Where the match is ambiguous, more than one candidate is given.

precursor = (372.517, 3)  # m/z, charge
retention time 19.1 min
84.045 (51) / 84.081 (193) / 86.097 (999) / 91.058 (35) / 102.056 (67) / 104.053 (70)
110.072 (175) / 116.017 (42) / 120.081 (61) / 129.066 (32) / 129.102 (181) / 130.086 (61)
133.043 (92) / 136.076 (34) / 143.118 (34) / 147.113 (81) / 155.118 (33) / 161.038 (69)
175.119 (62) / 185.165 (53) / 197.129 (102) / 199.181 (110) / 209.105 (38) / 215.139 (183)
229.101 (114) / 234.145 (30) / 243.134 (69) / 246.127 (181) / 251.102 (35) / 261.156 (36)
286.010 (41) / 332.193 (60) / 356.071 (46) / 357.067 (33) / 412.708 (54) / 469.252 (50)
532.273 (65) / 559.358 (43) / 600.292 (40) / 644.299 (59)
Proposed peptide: C(cam)IELMHANK
Certainty: 99%
Chemical formula: C46H78N14O14S2; Theoretical neutral mass: 1114.5263 Da; Neutral mass: 1114.529 Da
Ions assigned:
immonium E-H2O: 84.05
immonium K-NH3: 84.08
immonium L/I: 86.10
immonium E: 102.06
immonium M: 104.05
immonium H: 110.07
y_1-H2O: 129.10
y_1-NH3: 130.09
a_1: 133.04
y_1: 147.11
internal HA: 209.11
internal IE-CO: 215.14
internal IE: 243.13
a_2: 246.13
y_2: 261.16
y_3: 332.19
y_7-H2O++: 412.71
y_4: 469.25
y_5: 600.29

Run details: The digesting enzyme was trypsin. Peptides were fragmented with HCD.